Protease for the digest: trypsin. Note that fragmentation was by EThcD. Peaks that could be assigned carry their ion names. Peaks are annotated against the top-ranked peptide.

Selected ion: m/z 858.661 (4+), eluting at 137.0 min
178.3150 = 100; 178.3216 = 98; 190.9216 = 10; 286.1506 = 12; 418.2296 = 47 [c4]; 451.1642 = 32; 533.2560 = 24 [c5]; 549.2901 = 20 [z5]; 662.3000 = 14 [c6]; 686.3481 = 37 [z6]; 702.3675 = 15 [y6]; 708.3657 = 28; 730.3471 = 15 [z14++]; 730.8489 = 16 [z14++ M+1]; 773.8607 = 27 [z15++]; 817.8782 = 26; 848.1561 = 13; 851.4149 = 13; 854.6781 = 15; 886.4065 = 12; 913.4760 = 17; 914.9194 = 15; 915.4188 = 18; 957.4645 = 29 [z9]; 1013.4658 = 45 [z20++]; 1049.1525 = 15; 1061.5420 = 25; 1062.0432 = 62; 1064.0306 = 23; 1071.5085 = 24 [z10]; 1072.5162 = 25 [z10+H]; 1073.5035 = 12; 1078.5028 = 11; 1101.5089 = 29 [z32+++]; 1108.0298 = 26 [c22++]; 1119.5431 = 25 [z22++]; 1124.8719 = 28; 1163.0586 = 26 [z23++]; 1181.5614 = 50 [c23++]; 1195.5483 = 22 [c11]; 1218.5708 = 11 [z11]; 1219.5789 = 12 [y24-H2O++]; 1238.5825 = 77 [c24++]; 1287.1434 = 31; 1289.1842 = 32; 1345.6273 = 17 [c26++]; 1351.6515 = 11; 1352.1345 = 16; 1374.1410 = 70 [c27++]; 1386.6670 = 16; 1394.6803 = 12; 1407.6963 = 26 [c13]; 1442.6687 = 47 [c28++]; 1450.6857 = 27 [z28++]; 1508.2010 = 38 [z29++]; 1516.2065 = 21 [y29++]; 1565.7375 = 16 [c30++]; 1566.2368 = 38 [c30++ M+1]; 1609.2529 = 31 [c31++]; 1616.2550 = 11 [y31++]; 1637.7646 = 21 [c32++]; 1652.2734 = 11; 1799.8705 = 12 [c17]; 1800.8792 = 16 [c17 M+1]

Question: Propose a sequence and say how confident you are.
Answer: ISAEDEAFIDSLVTPGHSSSPGFNDVGHFVSGR [secure, 99%]